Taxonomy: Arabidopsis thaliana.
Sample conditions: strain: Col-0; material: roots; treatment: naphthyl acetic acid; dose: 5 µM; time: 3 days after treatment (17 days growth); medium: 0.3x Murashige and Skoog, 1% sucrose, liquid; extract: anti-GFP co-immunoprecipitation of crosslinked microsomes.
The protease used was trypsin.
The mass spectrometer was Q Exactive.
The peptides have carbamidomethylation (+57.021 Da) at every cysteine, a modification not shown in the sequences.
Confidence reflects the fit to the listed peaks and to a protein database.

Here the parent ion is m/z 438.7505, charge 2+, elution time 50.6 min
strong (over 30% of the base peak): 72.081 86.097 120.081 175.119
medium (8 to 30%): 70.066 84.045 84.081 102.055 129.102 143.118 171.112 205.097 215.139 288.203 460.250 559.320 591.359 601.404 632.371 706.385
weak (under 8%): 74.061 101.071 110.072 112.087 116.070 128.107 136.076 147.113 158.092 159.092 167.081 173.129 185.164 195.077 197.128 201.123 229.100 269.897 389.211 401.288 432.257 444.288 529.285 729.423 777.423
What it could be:
#1 VADFGLVR | about even, 55%
#2 FGLVAVDR | about even, 45%
Another sequence also explains some of the peaks.
Precursor neutral mass: 875.486 Da
Peak annotations (top candidate):
y1 175.119
y4 444.288
y5 591.359
y6 706.385
y7 777.423
y7 2+ 389.211
b2 171.112
y1-NH3 158.092
a2 143.118
FG internal 205.097
imm. V 72.081
imm. L/I 86.097
imm. R-NH3 112.087
imm. F 120.081